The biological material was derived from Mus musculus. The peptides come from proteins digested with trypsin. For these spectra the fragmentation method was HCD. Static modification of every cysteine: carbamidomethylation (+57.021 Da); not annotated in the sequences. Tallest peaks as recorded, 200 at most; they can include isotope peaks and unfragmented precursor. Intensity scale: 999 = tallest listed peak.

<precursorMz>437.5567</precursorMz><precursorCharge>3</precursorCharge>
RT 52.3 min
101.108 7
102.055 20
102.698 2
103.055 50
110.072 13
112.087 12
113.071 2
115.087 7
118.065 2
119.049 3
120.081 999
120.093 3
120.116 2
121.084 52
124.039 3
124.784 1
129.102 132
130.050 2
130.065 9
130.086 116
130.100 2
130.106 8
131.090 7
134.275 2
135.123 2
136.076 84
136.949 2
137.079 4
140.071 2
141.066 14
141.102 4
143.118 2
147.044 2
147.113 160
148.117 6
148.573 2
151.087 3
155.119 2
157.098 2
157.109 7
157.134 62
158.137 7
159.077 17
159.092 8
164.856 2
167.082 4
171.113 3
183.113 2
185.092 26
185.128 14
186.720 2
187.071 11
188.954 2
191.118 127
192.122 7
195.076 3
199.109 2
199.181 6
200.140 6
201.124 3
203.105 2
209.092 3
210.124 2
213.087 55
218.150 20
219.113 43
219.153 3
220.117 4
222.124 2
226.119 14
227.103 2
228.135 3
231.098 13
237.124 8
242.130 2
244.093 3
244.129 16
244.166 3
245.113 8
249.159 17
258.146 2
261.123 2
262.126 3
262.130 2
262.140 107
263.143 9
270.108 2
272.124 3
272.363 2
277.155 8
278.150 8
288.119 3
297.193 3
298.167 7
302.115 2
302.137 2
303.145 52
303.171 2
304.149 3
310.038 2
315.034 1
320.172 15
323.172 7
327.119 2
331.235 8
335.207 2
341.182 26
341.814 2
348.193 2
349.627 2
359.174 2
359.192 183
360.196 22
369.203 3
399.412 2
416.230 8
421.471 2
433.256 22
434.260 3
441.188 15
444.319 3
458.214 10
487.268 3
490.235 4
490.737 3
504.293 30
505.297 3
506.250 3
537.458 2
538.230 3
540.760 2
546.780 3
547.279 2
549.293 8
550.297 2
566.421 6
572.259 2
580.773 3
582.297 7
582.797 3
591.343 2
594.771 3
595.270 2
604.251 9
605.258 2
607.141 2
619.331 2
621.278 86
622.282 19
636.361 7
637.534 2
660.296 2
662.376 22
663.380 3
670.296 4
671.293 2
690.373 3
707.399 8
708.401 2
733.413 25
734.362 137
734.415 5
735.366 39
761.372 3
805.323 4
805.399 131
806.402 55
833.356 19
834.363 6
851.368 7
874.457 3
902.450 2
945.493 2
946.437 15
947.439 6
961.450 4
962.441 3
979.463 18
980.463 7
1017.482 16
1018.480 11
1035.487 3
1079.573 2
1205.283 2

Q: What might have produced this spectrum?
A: FAIYRWDPDK
ID confidence: 99%

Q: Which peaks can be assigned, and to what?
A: 101.108 -> imm K; 112.087 -> imm R-NH3; 120.081 -> imm F; 121.084 -> imm F M+1; 129.102 -> y1-H2O+; 130.086 -> y1-NH3+; 131.090 -> y1-NH3+ M+1; 136.076 -> imm Y; 137.079 -> imm Y M+1; 147.113 -> y1+; 148.117 -> y1+ M+1; 157.134 -> int(AI-CO); 158.137 -> int(AI-CO) M+1; 159.092 -> imm W; 185.092 -> int(DP-CO); 185.128 -> int(AI); 191.118 -> a2+; 192.122 -> a2+ M+1; 213.087 -> int(DP); 219.113 -> b2+; 220.117 -> b2+ M+1; 244.129 -> y2-H2O+; 245.113 -> y2-NH3+; 249.159 -> int(IY-CO); 262.140 -> y2+; 263.143 -> y2+ M+1; 277.155 -> int(IY); 302.115 -> int(WD); 320.172 -> int(YR); 341.182 -> y3-H2O+; 348.193 -> int(AIY); 359.192 -> y3+; 360.196 -> y3+ M+1; 433.256 -> int(IYR); 434.260 -> int(IYR) M+1; 458.214 -> int(RWD); 490.235 -> y7++; 490.737 -> y7++ M+1; 504.293 -> int(AIYR); 505.297 -> int(AIYR) M+1; 506.250 -> int(YRW); 546.780 -> y8++; 547.279 -> y8++ M+1; 582.297 -> y9++; 582.797 -> y9++ M+1; 619.331 -> int(IYRW); 621.278 -> int(YRWD); 622.282 -> int(YRWD) M+1; 660.296 -> y5+; 961.450 -> y7-H2O+; 962.441 -> y7-NH3+; 979.463 -> y7+; 980.463 -> y7+ M+1

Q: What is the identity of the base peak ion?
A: m/z 120.081 corresponds to imm F, i.e. the immonium ion of phenylalanine.